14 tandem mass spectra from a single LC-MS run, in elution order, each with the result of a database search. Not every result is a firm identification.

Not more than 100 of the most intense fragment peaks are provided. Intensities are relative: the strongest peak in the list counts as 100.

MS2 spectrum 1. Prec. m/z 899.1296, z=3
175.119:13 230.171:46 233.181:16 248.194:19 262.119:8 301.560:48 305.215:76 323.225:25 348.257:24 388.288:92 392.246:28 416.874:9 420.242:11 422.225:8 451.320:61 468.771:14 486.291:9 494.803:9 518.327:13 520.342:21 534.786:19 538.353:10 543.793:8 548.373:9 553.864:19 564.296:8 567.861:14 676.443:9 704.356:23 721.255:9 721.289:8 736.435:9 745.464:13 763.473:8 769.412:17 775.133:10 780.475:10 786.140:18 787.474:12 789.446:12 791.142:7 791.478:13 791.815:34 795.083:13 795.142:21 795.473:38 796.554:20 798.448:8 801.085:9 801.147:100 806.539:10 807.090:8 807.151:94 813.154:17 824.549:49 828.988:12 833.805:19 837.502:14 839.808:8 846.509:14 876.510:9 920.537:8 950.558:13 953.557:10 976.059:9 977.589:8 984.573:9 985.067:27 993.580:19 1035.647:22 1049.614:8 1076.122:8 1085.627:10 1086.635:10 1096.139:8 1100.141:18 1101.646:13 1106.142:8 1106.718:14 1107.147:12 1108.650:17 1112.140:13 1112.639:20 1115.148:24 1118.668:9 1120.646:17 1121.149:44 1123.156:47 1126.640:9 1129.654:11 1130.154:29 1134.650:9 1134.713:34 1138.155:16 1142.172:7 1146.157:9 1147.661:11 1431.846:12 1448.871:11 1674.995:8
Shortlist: {"(tmtpro)-SK(tmtpro)PNVPAES(ph)RS(ph)RS(ph)K(tmtpro)": 0.90}
Peaks accounted for: y1 = 451.320; b1 = 392.246; b2 = 824.549; b4 = 1035.647; b4^2 = 518.327; b5 = 1134.713; b5^2 = 567.861; b8 = 1431.846; y2-98 = 520.342; y3-98 = 676.443; y4-98^2 = 422.225; b2-18 = 806.539; b10-98^2 = 828.988; a2 = 796.554; a5 = 1106.718; cleaved tag = 305.215

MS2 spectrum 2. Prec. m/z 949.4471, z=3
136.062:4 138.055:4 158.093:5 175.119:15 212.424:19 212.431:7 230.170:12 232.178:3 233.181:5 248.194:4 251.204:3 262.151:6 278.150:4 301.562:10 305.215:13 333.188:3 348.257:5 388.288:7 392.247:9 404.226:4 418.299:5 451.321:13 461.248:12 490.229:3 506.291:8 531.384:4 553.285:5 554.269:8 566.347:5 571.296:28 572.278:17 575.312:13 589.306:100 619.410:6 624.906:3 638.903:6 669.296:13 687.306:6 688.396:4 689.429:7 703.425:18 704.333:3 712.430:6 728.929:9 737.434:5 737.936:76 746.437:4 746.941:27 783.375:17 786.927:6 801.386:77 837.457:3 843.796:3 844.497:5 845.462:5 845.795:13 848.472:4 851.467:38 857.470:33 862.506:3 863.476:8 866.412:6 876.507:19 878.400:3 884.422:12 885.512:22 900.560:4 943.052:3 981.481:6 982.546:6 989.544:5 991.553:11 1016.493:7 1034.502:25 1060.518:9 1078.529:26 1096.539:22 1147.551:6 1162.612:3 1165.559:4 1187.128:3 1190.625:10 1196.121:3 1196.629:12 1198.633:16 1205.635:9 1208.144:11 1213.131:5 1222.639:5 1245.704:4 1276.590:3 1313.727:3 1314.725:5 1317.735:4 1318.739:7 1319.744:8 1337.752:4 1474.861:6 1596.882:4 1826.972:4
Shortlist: {"(tmtpro)-SNS(ph)LRK(tmtpro)ES(ph)PPT(ph)PDQGAASR": 0.98}
Peaks accounted for: y1 = 175.119; y2 = 262.151; y3 = 333.188; y4 = 404.226; y5 = 461.248; y6 = 589.306; y7 = 704.333; y8 = 801.386; b1 = 392.247; b2 = 506.291; y1-17 = 158.093; y6-18 = 571.296; y6-17 = 572.278; y7-17 = 687.306; y8-18 = 783.375; y10-98 = 981.481; y11-98 = 1078.529; b3-98 = 575.312; b4-98 = 688.396; b5-98 = 844.497; b6-98^2 = 638.903; b7-98^2 = 703.425; b8-98^2 = 786.927; cleaved tag = 305.215

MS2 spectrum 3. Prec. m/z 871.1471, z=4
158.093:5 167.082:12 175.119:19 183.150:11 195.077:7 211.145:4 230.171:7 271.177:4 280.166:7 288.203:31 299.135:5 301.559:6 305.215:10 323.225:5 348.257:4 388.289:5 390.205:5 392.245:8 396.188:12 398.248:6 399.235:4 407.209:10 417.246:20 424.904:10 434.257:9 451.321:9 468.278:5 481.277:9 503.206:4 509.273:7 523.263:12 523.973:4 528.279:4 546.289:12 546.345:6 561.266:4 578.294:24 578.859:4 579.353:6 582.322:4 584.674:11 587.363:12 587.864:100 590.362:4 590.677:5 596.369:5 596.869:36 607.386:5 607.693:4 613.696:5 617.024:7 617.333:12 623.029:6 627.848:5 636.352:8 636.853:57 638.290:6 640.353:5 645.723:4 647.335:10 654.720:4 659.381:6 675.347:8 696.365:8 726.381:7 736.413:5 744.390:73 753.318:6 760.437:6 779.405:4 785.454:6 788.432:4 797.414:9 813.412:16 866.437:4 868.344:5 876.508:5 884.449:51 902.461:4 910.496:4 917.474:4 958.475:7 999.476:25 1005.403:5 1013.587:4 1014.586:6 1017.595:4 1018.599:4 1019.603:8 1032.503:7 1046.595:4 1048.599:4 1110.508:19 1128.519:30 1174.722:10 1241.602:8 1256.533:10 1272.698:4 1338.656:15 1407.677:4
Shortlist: {"(tmtpro)-ERS(ph)K(tmtpro)T(ph)PPSNLS(ph)PIEDAS(ph)PTEELR": 0.75, "(tmtpro)-ERS(ph)K(tmtpro)T(ph)PPS(ph)NLSPIEDAS(ph)PTEELR": 0.15, "(tmtpro)-ERS(ph)K(tmtpro)TPPS(ph)NLS(ph)PIEDAS(ph)PTEELR": 0.05}
Localization is not certain.
Peaks accounted for for the leading candidate: y1 = 175.119; y2 = 288.203; y3 = 417.246; y4 = 546.289; y5 = 647.335; y6 = 744.390; b1 = 434.257; b2 = 590.362; y1-17 = 158.093; y2-17 = 271.177; y3-18 = 399.235; y4-18 = 528.279; y6-18 = 726.381; y7-98 = 813.412; y7-98^2 = 407.209; y8-98 = 884.449; y9-98 = 999.476; y11-98 = 1241.602; y12-98 = 1338.656; b3-98 = 659.381; b4-98^2 = 546.345; b5-98 = 1272.698; b5-98^2 = 636.853; int PI-28 = 183.150; int PI = 211.145; int PSN = 299.135; int PPSN = 396.188; int PPSNL = 509.273; cleaved tag = 305.215

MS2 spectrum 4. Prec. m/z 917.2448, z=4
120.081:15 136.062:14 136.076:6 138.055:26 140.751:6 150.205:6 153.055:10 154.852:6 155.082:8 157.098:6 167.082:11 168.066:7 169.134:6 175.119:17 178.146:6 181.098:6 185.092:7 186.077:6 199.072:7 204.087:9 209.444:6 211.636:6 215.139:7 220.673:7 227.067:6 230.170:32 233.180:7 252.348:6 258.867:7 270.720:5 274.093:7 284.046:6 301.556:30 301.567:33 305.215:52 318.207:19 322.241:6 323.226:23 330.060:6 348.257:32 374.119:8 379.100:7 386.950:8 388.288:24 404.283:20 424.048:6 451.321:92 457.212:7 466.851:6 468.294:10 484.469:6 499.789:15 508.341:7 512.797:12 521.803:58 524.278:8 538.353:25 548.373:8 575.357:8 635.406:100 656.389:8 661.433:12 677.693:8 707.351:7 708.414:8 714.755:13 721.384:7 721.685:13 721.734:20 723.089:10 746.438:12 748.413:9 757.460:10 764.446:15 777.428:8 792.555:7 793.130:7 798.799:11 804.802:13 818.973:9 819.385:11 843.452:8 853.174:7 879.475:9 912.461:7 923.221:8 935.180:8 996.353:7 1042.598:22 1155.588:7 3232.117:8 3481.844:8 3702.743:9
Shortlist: {"(tmtpro)-VTRPNTS(ph)PEK(tmtpro)PVSVTINFEDEPSK(tmtpro) picked at isotope +2": 0.80, "(tmtpro)-VTRPNT(ph)SPEK(tmtpro)PVSVTINFEDEPSK(tmtpro) picked at isotope +2": 0.05}
Localization is not certain.
Peaks accounted for for the leading candidate: y1 = 451.321; y2 = 538.353; y3 = 635.406; y3^2 = 318.207; y4 = 764.446; y5 = 879.475; y7 = 1155.588; b1 = 404.283; b3 = 661.433; y4-18 = 746.438; b7-98 = 1042.598; b7-98^2 = 521.803; int EDE = 374.119; Imm-F = 120.081; cleaved tag = 305.215

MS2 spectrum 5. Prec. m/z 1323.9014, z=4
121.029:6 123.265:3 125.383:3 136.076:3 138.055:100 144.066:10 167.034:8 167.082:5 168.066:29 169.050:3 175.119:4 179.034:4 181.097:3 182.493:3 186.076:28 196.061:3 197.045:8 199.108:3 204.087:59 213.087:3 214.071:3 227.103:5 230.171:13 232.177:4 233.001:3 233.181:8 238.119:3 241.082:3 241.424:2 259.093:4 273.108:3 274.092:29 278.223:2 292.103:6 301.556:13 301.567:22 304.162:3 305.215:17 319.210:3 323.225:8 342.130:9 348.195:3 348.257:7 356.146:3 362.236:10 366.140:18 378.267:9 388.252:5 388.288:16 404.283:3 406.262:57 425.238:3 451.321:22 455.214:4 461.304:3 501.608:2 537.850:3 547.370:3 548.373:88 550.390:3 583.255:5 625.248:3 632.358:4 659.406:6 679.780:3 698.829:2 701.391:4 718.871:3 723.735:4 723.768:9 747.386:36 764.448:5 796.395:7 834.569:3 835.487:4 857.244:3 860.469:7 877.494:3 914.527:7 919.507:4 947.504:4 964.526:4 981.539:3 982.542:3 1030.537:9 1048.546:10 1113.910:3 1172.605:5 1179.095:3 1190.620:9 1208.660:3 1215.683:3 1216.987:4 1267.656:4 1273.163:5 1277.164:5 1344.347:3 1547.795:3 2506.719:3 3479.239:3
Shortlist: {"[+304.2071]-TPEDISTPPEGTK[+304.2071]PC[+58.0055]LQT[+79.9663]PVTSERGS[+79.9663]PIVQEPEEASEPK[+304.2071] picked at isotope +1": 0.40, "[+304.2071]-TPEDISTPPEGTK[+304.2071]PC[+58.0055]LQTPVTS[+79.9663]ERGS[+79.9663]PIVQEPEEASEPK[+304.2071] picked at isotope +1": 0.10, "[+304.2071]-TPEDISTPPEGTK[+304.2071]PC[+58.0055]LQT[+79.9663]PVT[+79.9663]SERGSPIVQ[+0.9840]EPEEASEPK[+304.2071]": 0.10, "[+304.2071]-TPEDISTPPEGTK[+304.2071]PC[+58.0055]LQT[+79.9663]PVTS[+79.9663]ERGSPIVQEPEEASEPK[+304.2071] picked at isotope +1": 0.10}
Peaks accounted for for the leading candidate: y1 = 451.321; y2 = 548.373; y4 = 764.448; y5 = 835.487; y6 = 964.526; y8 = 1190.620; b1 = 406.262; b3 = 632.358; b4 = 747.386; b5 = 860.469; b6 = 947.504; b7 = 1048.546; b13^2 = 981.539; y3-18 = 659.406; y8-18 = 1172.605; b7-18 = 1030.537; a1 = 378.267; a6 = 919.507; int PED = 342.130; int EPE = 356.146; int PEDI = 455.214; int PPEGTK[+304.2071] = 914.527; cleaved tag = 305.215

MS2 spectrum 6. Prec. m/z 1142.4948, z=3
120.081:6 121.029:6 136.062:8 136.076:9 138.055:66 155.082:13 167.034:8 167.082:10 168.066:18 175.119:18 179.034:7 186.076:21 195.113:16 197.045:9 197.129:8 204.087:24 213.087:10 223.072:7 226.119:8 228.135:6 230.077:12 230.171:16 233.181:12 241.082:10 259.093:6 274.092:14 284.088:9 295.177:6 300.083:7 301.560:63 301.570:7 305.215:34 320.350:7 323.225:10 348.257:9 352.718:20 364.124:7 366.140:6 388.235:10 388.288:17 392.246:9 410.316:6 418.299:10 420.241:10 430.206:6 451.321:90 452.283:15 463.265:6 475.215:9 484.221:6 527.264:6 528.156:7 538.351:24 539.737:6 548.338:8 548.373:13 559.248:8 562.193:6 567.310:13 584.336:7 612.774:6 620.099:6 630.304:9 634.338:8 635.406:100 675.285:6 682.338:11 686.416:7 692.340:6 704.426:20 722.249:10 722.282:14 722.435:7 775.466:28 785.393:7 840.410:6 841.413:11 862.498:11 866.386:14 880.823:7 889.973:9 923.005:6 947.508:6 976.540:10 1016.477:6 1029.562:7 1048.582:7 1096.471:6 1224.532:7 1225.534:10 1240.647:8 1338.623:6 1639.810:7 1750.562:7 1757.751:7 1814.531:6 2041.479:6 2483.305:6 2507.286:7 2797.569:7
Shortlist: {"(tmtpro)-FDDS(ph)DTEQIAEEGDDNLANSAS(ph)PSK(tmtpro) picked at isotope +2": 0.75, "(tmtpro)-FDDSDT(ph)EQIAEEGDDNLANSAS(ph)PSK(tmtpro) picked at isotope +2": 0.20}
Localization is not certain.
Peaks accounted for for the leading candidate: y1 = 451.321; y2 = 538.351; y3 = 635.406; b1 = 452.283; b2 = 567.310; b3 = 682.338; y4-98 = 704.426; y4-98^2 = 352.718; y5-98 = 775.466; y5-98^2 = 388.235; y6-98 = 862.498; y7-98 = 976.540; b5-98 = 866.386; b7-98 = 1096.471; b8-98 = 1224.532; Imm-F = 120.081; cleaved tag = 305.215; b8-98+i = 1225.534

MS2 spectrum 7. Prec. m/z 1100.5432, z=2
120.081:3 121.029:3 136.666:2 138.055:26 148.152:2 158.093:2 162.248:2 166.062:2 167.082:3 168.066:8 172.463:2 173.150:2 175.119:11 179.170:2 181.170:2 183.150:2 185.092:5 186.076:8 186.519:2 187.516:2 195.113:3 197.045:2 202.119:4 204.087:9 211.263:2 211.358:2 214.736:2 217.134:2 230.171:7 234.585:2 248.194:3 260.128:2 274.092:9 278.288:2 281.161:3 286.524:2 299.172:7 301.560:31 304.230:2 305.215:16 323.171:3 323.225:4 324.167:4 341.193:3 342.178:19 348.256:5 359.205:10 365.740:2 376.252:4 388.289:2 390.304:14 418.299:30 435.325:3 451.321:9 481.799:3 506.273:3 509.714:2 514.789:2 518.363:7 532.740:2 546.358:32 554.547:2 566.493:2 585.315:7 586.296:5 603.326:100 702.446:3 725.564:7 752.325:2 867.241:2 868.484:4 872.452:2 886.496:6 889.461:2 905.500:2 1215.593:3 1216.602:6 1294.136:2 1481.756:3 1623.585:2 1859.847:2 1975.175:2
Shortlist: {"(tmtpro)-LQPSSS(ph)PETGLDPFPSR picked at isotope +1": 0.60, "(tmtpro)-LQPS(ph)SSPETGLDPFPSR picked at isotope +1": 0.15, "(tmtpro)-LQPSS(ph)SPETGLDPFPSR picked at isotope +1": 0.15}
Localization is not certain.
Peaks accounted for for the leading candidate: y1 = 175.119; y3 = 359.205; y4 = 506.273; y5 = 603.326; y11 = 1215.593; b1 = 418.299; b2 = 546.358; y1-17 = 158.093; y3-18 = 341.193; y3-17 = 342.178; y5-18 = 585.315; y5-17 = 586.296; b6-98 = 886.496; a1 = 390.304; a2 = 518.363; int PS-18 = 167.082; int PS = 185.092; Imm-F = 120.081; cleaved tag = 305.215; y11+i = 1216.602

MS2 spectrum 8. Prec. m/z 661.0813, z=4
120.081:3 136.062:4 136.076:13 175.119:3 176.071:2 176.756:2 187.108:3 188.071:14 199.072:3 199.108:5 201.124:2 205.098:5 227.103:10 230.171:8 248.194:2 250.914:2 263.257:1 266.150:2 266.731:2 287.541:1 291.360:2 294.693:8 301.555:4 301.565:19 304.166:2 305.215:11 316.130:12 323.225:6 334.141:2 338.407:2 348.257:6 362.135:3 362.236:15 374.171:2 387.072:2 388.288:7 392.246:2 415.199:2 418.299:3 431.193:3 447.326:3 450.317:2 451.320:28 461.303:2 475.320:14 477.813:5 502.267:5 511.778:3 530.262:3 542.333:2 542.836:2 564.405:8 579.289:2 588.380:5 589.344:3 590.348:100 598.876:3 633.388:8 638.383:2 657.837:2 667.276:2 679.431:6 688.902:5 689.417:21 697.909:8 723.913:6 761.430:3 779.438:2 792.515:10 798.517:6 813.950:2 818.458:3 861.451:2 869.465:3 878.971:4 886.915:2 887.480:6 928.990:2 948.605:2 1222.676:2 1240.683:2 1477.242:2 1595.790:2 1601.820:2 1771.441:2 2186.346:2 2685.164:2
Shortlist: {"(tmtpro)-GLDVES(ph)YES(ph)LERPLHK(tmtpro) picked at isotope +1": 0.98}
Peaks accounted for: y1 = 451.320; y2 = 588.380; y2^2 = 294.693; y4 = 798.517; y5^2 = 477.813; y6^2 = 542.333; y7^2 = 598.876; b1 = 362.236; b2 = 475.320; b3 = 590.348; b4 = 689.417; b5 = 818.458; y8-98^2 = 633.388; y9-98^2 = 697.909; y10-98^2 = 779.438; b6-98 = 887.480; a2 = 447.326; Imm-Y = 136.076; cleaved tag = 305.215; y6^2+i = 542.836

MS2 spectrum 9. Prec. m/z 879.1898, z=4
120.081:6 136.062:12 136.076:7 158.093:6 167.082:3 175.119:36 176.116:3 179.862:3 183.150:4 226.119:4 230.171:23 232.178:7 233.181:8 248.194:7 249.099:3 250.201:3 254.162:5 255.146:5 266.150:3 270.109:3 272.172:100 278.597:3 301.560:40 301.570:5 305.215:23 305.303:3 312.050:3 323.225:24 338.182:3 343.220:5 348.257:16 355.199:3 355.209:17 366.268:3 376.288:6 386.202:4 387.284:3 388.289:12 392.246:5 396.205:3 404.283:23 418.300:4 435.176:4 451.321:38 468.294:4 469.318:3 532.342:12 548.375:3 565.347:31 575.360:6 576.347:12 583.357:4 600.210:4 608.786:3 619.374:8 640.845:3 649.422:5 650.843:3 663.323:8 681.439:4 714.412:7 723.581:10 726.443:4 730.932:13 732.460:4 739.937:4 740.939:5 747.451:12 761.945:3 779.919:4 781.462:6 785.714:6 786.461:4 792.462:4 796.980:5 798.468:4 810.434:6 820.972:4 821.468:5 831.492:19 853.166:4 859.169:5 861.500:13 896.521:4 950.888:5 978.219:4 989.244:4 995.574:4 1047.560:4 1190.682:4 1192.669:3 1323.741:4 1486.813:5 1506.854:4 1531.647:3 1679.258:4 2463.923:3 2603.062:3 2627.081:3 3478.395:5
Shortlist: {"(tmtpro)-VQSLEGEK(tmtpro)LS(ph)PK(tmtpro)S(ph)DIS(ph)PLT(ph)PR": 0.95}
Peaks accounted for: y1 = 175.119; y2 = 272.172; y5 = 663.323; b1 = 404.283; b2 = 532.342; b3 = 619.374; b4 = 732.460; b5 = 861.500; b7 = 1047.560; b9^2 = 796.980; y1-17 = 158.093; y2-18 = 254.162; y2-17 = 255.146; y3-98 = 355.209; y3-18 = 435.176; y4-98 = 468.294; y5-98 = 565.347; b10-98^2 = 831.492; a1 = 376.288; cleaved tag = 305.215

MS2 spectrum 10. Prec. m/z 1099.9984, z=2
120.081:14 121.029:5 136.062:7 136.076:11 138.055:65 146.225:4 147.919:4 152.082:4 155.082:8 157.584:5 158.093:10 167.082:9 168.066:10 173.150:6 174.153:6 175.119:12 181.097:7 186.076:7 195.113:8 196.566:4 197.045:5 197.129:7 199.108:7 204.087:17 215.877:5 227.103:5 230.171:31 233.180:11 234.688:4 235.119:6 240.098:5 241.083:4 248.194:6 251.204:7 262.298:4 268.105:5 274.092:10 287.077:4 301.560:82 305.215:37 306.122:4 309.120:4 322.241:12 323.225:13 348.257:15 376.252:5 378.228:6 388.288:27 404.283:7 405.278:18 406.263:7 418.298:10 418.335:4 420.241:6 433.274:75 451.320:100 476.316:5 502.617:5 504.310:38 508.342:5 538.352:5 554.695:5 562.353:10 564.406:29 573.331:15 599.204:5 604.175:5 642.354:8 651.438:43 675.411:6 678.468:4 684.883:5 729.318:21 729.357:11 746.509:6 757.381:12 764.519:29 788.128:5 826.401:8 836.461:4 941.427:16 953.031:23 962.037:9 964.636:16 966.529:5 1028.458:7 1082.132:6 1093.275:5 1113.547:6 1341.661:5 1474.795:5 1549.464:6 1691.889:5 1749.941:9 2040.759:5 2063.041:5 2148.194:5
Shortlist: {"(tmtpro)-QAS(ph)S(ph)DS(ph)DSILSLK(tmtpro)": 0.98}
Peaks accounted for: y1 = 451.320; y2 = 564.406; y3 = 651.438; y4 = 764.519; y6 = 964.636; b1 = 433.274; b2 = 504.310; y4-18 = 746.509; b3-98 = 573.331; a1 = 405.278; a2 = 476.316; cleaved tag = 305.215

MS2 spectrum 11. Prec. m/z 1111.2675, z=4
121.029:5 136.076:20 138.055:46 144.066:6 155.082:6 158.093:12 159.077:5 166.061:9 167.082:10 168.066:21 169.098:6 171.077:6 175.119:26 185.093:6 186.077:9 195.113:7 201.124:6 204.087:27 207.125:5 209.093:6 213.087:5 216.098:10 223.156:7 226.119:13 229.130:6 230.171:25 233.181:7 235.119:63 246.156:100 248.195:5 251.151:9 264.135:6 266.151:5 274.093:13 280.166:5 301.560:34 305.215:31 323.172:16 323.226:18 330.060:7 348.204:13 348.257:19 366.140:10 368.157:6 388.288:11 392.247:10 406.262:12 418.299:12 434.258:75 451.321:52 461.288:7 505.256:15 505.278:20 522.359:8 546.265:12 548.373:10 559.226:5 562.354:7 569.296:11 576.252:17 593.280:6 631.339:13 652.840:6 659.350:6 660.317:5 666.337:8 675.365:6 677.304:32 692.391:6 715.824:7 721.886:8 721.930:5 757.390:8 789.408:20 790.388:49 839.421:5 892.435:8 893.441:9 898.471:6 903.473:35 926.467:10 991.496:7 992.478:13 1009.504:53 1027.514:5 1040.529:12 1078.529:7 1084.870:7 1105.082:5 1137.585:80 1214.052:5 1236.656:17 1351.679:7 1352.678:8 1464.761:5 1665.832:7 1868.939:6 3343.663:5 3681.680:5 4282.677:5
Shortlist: {"(tmtpro)-EPSGNHT(ph)PPQLS(ph)PSLSQSTYTTGGSLDVPHIIMQGDAR picked at isotope +2": 0.35, "(tmtpro)-EPSGNHT(ph)PPQLSPSLSQSTY(ph)TTGGSLDVPHIIMQGDAR picked at isotope +2": 0.10, "(tmtpro)-EPSGNHT(ph)PPQLSPSLSQS(ph)TYTTGGSLDVPHIIMQGDAR picked at isotope +2": 0.10, "(tmtpro)-EPSGNHT(ph)PPQLSPSLSQST(ph)YTTGGSLDVPHIIMQGDAR picked at isotope +2": 0.05}
Localization is not certain.
Peaks accounted for for the leading candidate: y1 = 175.119; y2 = 246.156; y5 = 546.265; y6 = 677.304; y7 = 790.388; y8 = 903.473; y9 = 1040.529; y10 = 1137.585; y10^2 = 569.296; y11 = 1236.656; y12 = 1351.679; y13 = 1464.761; y16 = 1665.832; b1 = 434.258; b4 = 675.365; b5 = 789.408; b6 = 926.467; y1-17 = 158.093; y2-17 = 229.130; b7-98 = 1009.504; b7-98^2 = 505.256; b10-98^2 = 666.337; a1 = 406.262; a6 = 898.471; int TG = 159.077; int PS-18 = 167.082; int PS = 185.093; int PP = 195.113; int SL = 201.124; int PH-28 = 207.125; int SQ = 216.098; int HI-28 = 223.156; int PQ = 226.119; int PH = 235.119; int HI = 251.151; int PPQ = 323.172; int PHI = 348.204; int PHII = 461.288; Imm-Y = 136.076; cleaved tag = 305.215; y12+i = 1352.678

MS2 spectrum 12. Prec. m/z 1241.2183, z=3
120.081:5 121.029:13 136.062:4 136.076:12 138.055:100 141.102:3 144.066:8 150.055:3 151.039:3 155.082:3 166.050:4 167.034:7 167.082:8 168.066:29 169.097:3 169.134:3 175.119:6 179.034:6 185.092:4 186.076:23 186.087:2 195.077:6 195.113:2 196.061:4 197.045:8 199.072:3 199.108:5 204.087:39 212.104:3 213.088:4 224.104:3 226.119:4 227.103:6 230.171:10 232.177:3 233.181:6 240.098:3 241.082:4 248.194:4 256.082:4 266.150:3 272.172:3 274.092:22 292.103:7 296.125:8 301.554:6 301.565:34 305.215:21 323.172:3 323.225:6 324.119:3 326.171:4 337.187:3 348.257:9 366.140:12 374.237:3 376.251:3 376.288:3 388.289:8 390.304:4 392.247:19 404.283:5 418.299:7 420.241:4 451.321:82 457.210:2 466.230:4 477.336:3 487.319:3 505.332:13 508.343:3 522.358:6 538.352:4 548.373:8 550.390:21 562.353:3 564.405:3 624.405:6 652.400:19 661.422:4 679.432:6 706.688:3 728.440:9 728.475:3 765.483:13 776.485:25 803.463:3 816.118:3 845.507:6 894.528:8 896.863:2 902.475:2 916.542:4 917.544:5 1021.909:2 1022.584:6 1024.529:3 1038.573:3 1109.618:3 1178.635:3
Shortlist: {"(tmtpro)-SLFLEQSS(ph)AGQYTNSDEEDGYAS(ph)PEVK(tmtpro) picked at isotope +2": 0.40, "(tmtpro)-SLFLEQSSAGQYTNSDEEDGY(ph)AS(ph)PEVK(tmtpro) picked at isotope +2": 0.15, "(tmtpro)-SLFLEQSSAGQYTNS(ph)DEEDGYAS(ph)PEVK(tmtpro) picked at isotope +2": 0.15, "(tmtpro)-SLFLEQSSAGQY(ph)TNSDEEDGYAS(ph)PEVK(tmtpro) picked at isotope +2": 0.10}
Localization is not certain.
Peaks accounted for for the leading candidate: y1 = 451.321; y2 = 550.390; y3 = 679.432; y4 = 776.485; b1 = 392.247; b2 = 505.332; b3 = 652.400; b4 = 765.483; b5 = 894.528; b6 = 1022.584; b7 = 1109.618; y3-18 = 661.422; y5-98 = 845.507; y6-98 = 916.542; b2-18 = 487.319; b8-98 = 1178.635; a2 = 477.336; a3 = 624.405; int PEV = 326.171; Imm-F = 120.081; Imm-Y = 136.076; cleaved tag = 305.215; y6-98+i = 917.544

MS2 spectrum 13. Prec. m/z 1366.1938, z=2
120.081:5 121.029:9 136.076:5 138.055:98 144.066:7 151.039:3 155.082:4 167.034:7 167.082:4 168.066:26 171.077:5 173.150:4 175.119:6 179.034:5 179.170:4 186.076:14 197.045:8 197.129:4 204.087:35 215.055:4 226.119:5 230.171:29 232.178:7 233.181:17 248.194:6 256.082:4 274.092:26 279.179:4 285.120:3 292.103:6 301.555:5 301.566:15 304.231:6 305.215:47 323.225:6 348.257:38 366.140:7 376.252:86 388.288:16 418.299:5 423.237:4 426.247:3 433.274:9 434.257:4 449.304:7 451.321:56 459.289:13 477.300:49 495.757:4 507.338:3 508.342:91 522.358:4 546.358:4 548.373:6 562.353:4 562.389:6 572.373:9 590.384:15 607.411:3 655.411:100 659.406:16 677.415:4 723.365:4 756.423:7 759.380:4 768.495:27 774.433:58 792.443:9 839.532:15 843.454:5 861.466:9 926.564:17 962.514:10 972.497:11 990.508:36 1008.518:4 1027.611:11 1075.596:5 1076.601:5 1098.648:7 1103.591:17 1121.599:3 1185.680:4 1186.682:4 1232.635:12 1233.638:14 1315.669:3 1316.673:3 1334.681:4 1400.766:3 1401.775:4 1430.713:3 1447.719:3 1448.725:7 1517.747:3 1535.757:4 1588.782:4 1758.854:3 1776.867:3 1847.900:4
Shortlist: {"(tmtpro)-ATLSDS(ph)EIETNSATSAIFGK(tmtpro) picked at isotope +1": 0.95}
Peaks accounted for: y1 = 451.321; y2 = 508.342; y3 = 655.411; y4 = 768.495; y5 = 839.532; y6 = 926.564; y7 = 1027.611; y8 = 1098.648; y9 = 1185.680; y11 = 1400.766; b1 = 376.252; b2 = 477.300; b3 = 590.384; b4 = 677.415; b5 = 792.443; b2-18 = 459.289; b3-18 = 572.373; b4-18 = 659.406; b5-18 = 774.433; b6-98 = 861.466; b7-98 = 990.508; b8-98 = 1103.591; b9-98 = 1232.635; b11-98 = 1447.719; a1 = 348.257; a2 = 449.304; a3 = 562.389; Imm-F = 120.081; cleaved tag = 305.215; y9+i = 1186.682; b9-98+i = 1233.638; y11+i = 1401.775; b11-98+i = 1448.725

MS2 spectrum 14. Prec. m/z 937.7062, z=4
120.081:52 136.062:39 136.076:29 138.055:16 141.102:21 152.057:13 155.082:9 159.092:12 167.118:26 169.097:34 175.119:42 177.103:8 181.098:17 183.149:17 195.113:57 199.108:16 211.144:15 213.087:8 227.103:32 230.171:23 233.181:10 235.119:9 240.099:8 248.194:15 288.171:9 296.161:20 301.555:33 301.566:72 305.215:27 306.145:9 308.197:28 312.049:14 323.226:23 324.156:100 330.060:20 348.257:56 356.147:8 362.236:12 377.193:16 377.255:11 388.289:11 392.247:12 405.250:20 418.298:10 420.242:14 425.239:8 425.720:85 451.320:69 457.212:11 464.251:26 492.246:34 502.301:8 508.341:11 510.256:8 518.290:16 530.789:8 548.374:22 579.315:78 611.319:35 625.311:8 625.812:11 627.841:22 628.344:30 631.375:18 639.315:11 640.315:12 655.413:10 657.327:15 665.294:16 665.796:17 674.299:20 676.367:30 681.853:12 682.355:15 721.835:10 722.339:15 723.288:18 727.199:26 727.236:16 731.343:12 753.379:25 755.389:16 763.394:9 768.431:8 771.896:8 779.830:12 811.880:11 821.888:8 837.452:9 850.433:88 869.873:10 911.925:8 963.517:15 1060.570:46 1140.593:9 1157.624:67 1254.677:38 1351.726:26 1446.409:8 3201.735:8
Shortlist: {"(tmtpro)-GSS(ph)IHS(ph)GPEELPTPPEPAFPPPPLPPWASHR picked at isotope +2": 0.55, "(tmtpro)-GS(ph)SIHS(ph)GPEELPTPPEPAFPPPPLPPWASHR picked at isotope +2": 0.35}
Localization is not certain.
Peaks accounted for for the leading candidate: y1 = 175.119; y6 = 753.379; y6^2 = 377.193; y7 = 850.433; y7^2 = 425.720; y8 = 963.517; y9 = 1060.570; y9^2 = 530.789; y10 = 1157.624; y10^2 = 579.315; y11 = 1254.677; y11^2 = 627.841; y12 = 1351.726; y12^2 = 676.367; b1 = 362.236; b10^2 = 723.288; b11^2 = 779.830; y10-17 = 1140.593; b3-98 = 518.290; b4-98 = 631.375; b5-98 = 768.431; b10-98^2 = 674.299; b13-18^2 = 869.873; int PTP = 296.161; int PPE-18 = 306.145; int PPL = 308.197; int PPE = 324.156; int PEE = 356.147; int PPPL = 405.250; int PPEPA = 492.246; int PPPPL = 502.301; int PPEPAF = 639.315; Imm-F = 120.081; Imm-W = 159.092; cleaved tag = 305.215; y11^2+i = 628.344; int PPEPAF+i = 640.315

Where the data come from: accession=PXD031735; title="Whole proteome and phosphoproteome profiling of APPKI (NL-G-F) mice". The sample under study is from Mus musculus. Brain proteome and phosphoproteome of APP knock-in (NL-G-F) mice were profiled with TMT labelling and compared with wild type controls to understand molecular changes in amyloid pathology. The sample: material: brain. Enzymatic digestion was performed using trypsin. Fragmentation was carried out by HCD, with Q Exactive HF as the instrument.